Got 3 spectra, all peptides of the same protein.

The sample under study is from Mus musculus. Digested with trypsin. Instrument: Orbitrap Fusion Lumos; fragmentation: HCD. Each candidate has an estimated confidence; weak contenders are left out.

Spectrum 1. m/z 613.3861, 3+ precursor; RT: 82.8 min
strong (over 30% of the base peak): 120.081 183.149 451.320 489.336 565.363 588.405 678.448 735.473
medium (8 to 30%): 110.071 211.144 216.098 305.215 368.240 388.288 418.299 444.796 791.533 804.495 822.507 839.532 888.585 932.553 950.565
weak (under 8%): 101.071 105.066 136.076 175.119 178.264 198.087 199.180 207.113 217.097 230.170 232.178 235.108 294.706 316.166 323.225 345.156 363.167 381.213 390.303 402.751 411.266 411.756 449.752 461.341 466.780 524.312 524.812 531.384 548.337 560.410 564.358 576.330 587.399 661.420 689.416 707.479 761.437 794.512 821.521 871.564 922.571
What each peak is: y1+ at 451.320, y2+ at 565.363, y3+ at 678.448, y4+ at 791.533, y5+ at 888.585, y5++ at 444.796, b1+ at 418.299, b2+ at 489.336, b3+ at 588.405, b4+ at 735.473, b5+ at 822.507, b6+ at 950.565, y2-NH3+ at 548.337, y3-NH3+ at 661.420, y5-NH3+ at 871.564, b5-H2O+ at 804.495, b6-H2O+ at 932.553, a1+ at 390.303, a2+ at 461.341, a3+ at 560.410, a4+ at 707.479, a5+ at 794.512, a6+ at 922.571, int. PI-CO at 183.149, int. SQ-H2O at 198.087, int. FS-CO at 207.113, int. PI at 211.144, int. SQ at 216.098, int. FS-H2O at 217.097, int. FS at 235.108, int. FSQ-H2O at 345.156, int. FSQ at 363.167, immonium Q at 101.071, immonium F at 120.081, tag ion at 305.215
First choice: [+304.2071]-LAVFSQPIINK[+304.2071]
Certainty: high, 99%
Runners-up: none found

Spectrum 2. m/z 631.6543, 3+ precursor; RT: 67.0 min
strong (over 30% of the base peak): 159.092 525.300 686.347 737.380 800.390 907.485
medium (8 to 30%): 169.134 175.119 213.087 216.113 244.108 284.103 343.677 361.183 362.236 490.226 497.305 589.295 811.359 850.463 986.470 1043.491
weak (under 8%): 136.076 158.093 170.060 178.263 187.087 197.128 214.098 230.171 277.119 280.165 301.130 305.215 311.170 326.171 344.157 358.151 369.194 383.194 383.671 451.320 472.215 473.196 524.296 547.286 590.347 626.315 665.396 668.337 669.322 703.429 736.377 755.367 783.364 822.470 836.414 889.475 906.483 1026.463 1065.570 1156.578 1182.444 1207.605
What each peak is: y1+ at 175.119, y3+ at 361.183, y4+ at 490.226, y5+ at 589.295, y6+ at 686.347, y6++ at 343.677, y7+ at 800.390, y8+ at 986.470, y9+ at 1043.491, y10+ at 1156.578, b1+ at 362.236, b2+ at 525.300, b4+ at 737.380, b5+ at 850.463, b6+ at 907.485, b8+ at 1207.605, y1-NH3+ at 158.093, y3-NH3+ at 344.157, y4-H2O+ at 472.215, y4-NH3+ at 473.196, y6-H2O+ at 668.337, y6-NH3+ at 669.322, y7-NH3+ at 783.364, y9-NH3+ at 1026.463, b6-H2O+ at 889.475, a2+ at 497.305, a5+ at 822.470, int. PV-CO at 169.134, int. PV at 197.128, int. PD at 213.087, int. GW-CO at 216.113, int. GW at 244.108, int. WN at 301.130, int. NPV at 311.170, int. PDI at 326.171, int. GWN at 358.151, int. PDIG at 383.194, immonium Y at 136.076, immonium W at 159.092, tag ion at 305.215
First choice: [+304.2071]-GYPDIGWNPVEGER
Certainty: high, 99%
Runners-up: none found

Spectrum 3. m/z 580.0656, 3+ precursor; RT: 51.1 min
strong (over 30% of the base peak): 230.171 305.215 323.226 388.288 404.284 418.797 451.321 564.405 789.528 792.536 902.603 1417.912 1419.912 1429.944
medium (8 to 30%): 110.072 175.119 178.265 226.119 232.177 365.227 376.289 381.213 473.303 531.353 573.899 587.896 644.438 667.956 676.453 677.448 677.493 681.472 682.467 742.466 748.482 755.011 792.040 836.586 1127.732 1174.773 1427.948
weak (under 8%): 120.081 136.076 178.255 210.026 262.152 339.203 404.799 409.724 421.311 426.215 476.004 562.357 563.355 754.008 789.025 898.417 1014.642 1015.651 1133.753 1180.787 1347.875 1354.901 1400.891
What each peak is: y1+ at 451.321, y2+ at 564.405, y3+ at 677.493, y5+ at 902.603, y6++ at 667.956, b1+ at 404.284, b2+ at 836.586, b2++ at 418.797, b4++ at 531.353, b5+ at 1174.773, b5++ at 587.896, b6++ at 644.438, a1+ at 376.289, int. PQL at 339.203, tag ion at 305.215
First choice: [+304.2071]-VK[+304.2071]PQLLK[+304.2071]
Certainty: high, 98%
Runners-up: none found

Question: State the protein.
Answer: Ryanodine receptor 2 (Ryr2, E9Q401).